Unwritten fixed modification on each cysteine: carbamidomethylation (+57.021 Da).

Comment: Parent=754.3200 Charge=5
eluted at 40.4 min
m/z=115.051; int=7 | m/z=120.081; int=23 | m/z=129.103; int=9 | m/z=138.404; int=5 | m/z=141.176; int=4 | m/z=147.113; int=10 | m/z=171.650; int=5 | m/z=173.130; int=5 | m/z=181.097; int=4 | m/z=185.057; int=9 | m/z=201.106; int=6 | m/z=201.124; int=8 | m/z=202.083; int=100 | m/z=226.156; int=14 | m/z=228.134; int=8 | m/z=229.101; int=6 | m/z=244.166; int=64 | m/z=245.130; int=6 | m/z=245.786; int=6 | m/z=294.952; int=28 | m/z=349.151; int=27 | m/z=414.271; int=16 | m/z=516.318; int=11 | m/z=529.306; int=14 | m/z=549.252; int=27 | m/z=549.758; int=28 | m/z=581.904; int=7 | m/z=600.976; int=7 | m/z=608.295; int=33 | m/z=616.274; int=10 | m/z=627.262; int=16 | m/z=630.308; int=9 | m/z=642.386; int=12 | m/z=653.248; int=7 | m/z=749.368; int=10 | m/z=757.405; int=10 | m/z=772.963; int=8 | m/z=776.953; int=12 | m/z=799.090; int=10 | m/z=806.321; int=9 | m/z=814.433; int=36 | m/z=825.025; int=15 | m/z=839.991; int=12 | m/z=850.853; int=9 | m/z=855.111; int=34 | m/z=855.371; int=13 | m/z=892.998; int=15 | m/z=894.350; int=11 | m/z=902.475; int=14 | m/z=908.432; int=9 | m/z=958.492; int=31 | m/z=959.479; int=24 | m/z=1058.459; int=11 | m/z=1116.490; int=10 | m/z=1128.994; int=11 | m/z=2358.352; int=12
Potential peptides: {"[Acetyl]-SNFPMGPGSDGPMGGMGGMEPHHMNGSLGSGDIDGLPK": 0.60}
Precursor neutral mass: 3766.564 Da
Peak labels:
202.083,internal GSG
244.166,y2
814.433,y8
958.492,y10
120.081,imm. F
414.271,y4
226.156,y2-H2O
529.306,y5
642.386,y6
757.405,y7
147.113,y1
129.103,y1-H2O

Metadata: The sample material stems from Homo sapiens. The peptides result from digestion with trypsin. Fragmentation was done with HCD.